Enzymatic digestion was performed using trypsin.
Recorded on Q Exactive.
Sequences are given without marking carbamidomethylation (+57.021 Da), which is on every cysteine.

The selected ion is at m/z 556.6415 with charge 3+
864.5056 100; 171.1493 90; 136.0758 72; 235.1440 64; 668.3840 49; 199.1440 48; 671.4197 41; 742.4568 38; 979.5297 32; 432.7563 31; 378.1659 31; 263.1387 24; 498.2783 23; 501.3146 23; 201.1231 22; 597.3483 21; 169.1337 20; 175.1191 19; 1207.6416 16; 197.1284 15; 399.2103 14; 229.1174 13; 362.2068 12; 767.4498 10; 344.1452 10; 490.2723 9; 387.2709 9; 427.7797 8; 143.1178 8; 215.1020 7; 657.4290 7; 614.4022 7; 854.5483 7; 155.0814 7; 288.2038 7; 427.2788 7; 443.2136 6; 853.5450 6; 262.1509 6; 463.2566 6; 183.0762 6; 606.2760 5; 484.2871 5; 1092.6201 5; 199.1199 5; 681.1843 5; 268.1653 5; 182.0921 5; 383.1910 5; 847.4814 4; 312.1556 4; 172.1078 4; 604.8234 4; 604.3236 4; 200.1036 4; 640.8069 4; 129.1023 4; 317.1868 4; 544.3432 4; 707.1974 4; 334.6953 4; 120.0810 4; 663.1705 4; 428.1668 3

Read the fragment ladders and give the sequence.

Precursor m/z = 556.6415, charge = 3+, neutral mass = 1666.903 Da.

Here is the y series, read from the C-terminus and starting from water plus a proton (19.018):
y1 175.1191: +156.1013 = R
y2 262.1509: +87.0318 = S
y3 399.2103: +137.0594 = H
y4 498.2783: +99.0680 = V
y5 597.3483: +99.0700 = V
y6 668.3840: +71.0357 = A
y7 767.4498: +99.0658 = V
y8 864.5056: +97.0558 = P
y9 979.5297: +115.0241 = D
y10 1092.6201: +113.0904 = L/I
y11 1207.6416: +115.0215 = D
Mass difference, last y ion to MH+: 460.27 = a stretch that the mass alone does not identify

b series, reading in from the N-terminus, initial value a proton (1.007):
b2 199.1440: +198.1367 = tentatively V + V
b3 362.2068: +163.0628 = Y

Joining the ladders at b 362.2068 and y 1207.6416: 99.07 = V

That gives [198.1367]YVDLDPVAVVHSR; these steps do not settle the rest. I and L are not distinguished.

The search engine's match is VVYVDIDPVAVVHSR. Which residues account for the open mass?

VV weighs 198.137, for the gap of 198.1367.
Whole peptide: calculated 1666.904 Da, measured 1666.903.

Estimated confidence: confident, 99%
Peak assignments: 136.0758 [imm Y]; 169.1337 [int PV-CO]; 171.1493 [a2]; 175.1191 [y1]; 197.1284 [int PV]; 199.1440 [b2]; 201.1231 [int DI-CO]; 215.1020 [int VD]; 229.1174 [int DI]; 235.1440 [int VY-CO]; 262.1509 [y2]; 263.1387 [int VY]; 268.1653 [int PVA]; 312.1556 [int DPV]; 334.6953 [y6^2]; 344.1452 [int DID]; 362.2068 [b3]; 378.1659 [int YVD]; 383.1910 [int DPVA]; 399.2103 [y3]; 432.7563 [y8^2]; 443.2136 [int VDID]; 490.2723 [y9^2]; 498.2783 [y4]; 597.3483 [y5]; 604.3236 [y11^2]; 604.8234 [y11^2 isotope]; 668.3840 [y6]; 767.4498 [y7]; 847.4814 [y8-NH3]; 864.5056 [y8]; 979.5297 [y9]; 1092.6201 [y10]; 1207.6416 [y11]